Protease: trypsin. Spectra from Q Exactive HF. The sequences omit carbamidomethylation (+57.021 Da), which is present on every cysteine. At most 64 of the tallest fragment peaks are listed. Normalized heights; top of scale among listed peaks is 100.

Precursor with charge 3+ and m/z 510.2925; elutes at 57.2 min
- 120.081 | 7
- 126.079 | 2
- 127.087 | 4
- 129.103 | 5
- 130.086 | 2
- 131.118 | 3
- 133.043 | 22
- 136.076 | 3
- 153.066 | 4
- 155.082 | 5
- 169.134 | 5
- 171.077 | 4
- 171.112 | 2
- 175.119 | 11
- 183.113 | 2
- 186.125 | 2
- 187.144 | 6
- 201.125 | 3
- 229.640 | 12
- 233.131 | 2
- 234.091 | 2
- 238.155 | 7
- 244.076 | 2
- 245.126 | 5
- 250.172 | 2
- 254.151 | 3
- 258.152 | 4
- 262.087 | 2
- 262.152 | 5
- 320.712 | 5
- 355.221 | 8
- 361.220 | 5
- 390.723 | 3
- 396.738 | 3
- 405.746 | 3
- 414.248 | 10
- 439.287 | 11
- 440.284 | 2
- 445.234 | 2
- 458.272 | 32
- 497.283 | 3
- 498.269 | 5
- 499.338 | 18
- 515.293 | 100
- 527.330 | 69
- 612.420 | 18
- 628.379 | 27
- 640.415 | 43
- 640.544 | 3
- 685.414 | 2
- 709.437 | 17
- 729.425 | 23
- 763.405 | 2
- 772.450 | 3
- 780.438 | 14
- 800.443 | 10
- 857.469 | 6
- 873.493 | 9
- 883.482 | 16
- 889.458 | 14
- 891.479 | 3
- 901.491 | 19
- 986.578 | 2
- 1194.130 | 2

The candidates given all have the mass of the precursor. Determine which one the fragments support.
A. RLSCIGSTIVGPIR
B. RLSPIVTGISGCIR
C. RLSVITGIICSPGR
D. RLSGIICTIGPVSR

D. Count the b and y ions that match: 1 for A, 1 for B, 1 for C and 17 for D.

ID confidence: 99%
Identified fragments: {"175.119": "y_1", "262.152": "y_2", "361.220": "y_3", "458.272": "y_4", "229.640": "y_4 2+", "515.293": "y_5", "258.152": "y_5 2+", "628.379": "y_6", "729.425": "y_7", "889.458": "y_8", "445.234": "y_8 2+", "414.248": "b_4", "527.330": "b_5", "640.415": "b_6", "320.712": "b_6 2+", "800.443": "b_7", "901.491": "b_8", "245.126": "y_2-NH3", "497.283": "y_5-H2O", "498.269": "y_5-NH3", "127.087": "b_2-NH3 2+", "883.482": "b_8-H2O", "499.338": "a_5", "612.420": "a_6", "772.450": "a_7", "873.493": "a_8", "155.082": "internal-GP", "171.112": "internal-GI", "183.113": "internal-LS-H2O", "201.125": "internal-LS", "234.091": "internal-CT-CO", "244.076": "internal-CT-H2O", "254.151": "internal-GPV", "262.087": "internal-CT", "133.043": "immonium C(cam)"}